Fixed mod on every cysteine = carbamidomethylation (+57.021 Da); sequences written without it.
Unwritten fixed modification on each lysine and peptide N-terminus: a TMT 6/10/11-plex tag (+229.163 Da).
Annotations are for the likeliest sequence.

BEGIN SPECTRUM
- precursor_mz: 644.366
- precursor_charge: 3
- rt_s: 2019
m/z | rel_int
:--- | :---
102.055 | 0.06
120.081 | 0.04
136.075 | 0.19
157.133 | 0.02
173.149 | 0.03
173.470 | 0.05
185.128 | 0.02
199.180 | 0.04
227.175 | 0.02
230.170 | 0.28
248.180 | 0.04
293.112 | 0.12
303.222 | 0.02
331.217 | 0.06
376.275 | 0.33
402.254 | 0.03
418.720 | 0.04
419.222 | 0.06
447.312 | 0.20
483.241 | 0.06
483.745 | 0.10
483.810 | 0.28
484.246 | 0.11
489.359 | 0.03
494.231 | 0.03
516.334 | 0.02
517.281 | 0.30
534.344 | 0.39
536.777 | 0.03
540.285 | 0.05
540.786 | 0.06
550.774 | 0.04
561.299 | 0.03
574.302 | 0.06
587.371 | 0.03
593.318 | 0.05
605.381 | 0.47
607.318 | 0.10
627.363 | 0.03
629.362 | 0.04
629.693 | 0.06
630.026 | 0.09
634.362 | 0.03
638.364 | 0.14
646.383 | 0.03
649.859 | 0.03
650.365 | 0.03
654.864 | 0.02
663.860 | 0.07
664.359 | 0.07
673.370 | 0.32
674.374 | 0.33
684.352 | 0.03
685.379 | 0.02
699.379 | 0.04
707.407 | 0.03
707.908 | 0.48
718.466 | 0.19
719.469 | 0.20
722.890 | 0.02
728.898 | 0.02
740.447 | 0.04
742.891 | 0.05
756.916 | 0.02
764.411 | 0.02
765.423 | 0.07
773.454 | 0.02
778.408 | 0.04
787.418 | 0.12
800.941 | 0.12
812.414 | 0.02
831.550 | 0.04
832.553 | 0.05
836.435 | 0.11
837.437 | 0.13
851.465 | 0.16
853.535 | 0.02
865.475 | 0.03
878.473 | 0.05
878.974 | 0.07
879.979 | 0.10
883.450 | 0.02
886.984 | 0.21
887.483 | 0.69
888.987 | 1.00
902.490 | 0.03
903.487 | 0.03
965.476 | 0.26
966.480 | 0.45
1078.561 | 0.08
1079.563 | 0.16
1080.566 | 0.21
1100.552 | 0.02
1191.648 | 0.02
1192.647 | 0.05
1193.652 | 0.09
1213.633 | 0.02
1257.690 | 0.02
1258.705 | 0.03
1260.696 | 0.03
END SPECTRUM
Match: unknown
Observed mass: 1930.076 Da

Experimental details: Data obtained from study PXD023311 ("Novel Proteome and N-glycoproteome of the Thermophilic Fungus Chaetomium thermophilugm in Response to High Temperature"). Organism of origin: Thermochaetoides thermophila. The study asks how the thermophilic fungus Chaetomium thermophilum adapts to high temperature. Mycelia grown for 3 days at the minimum, optimum and maximum growth temperatures (30, 50 and 55 °C) were compared by TMT-labelled quantitative proteomics and HILIC-enriched N-glycoproteomics. Experimental condition: strain: CGMCC 3.17990; material: mycelium; medium: CCM medium; time: 3 days growth; temperature: 30, 50 and 55 °C mixed in one TMT set; fraction: 10. Proteolysis was carried out with trypsin. The spectra come from Q Exactive Plus, and fragmentation was by HCD.